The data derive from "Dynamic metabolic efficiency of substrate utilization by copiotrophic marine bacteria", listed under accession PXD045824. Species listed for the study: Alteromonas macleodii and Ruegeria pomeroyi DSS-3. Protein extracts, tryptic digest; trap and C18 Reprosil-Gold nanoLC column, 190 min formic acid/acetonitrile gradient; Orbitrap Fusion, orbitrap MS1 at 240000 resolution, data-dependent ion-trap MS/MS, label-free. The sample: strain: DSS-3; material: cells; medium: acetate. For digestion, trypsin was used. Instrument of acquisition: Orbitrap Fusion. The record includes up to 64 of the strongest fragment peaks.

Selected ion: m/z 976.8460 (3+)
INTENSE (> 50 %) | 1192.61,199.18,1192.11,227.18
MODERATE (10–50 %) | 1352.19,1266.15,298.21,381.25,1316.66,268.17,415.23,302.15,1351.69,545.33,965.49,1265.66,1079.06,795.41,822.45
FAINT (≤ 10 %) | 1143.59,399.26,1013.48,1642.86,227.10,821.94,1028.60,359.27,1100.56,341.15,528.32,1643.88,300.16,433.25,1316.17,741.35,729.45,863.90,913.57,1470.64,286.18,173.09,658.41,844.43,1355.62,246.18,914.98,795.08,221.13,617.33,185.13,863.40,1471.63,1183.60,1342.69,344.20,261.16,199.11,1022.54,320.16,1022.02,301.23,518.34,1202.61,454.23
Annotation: 246.18 [y(2) +VK], 359.27 [y(3) +L], 545.33 [y(5) +GE], 658.41 [y(6) +L], 729.45 [y(7) +A], 913.57 [y(9) +LA], 1028.60 [y(10) +D], 821.94 [y(15)++], 914.98 [y(17)++ +AD], 965.49 [y(18)++ +T], 1079.06 [y(20)++ +NL], 1143.59 [y(21)++ +E], 1192.11 [y(22)++ +P], 1316.17 [y(24)++ +TF], 1351.69 [y(25)++ +A], 227.18 [b(2) +II], 298.21 [b(3) +A], 399.26 [b(4) +T], 1192.61 [b(22)++], 1342.69 [y(25)-H2O++], 381.25 [b(4)-H2O], 528.32 [b(5)-H2O], 1183.60 [b(22)-H2O++], 199.18 [a(2)], 173.09 [int AT], 185.13 [int IA], 199.11 [int PE-CO], 227.10 [int PE], 268.17 [int IAT-H2O], 286.18 [int IAT], 300.16 [int DLA], 302.15 [int ATF-H2O], 320.16 [int ATF], 341.15 [int PEN], 433.25 [int IATF], 454.23 [int PENL], 822.45 [y(15)++ 13C], 1316.66 [y(24)++ 13C], 1352.19 [y(25)++ 13C]
Proposed peptides:
#1 IIATFPENLTADQRQSDDLAALGELVK (confidence 0.99)
Modifications: none | Chemical formula: C128H210N34O44 | Precursor error: -2.7 ppm | Explained intensity: 78% | Cleavages seen: 16 of 26 | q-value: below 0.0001 | Protein's organism: Ruegeria pomeroyi | Precursor neutral mass: 2927.516 Da | Order not fixed by the main ion series: N8-L9, A11-D12, Q13-D17, L19-A20, G23-E24, V26-K27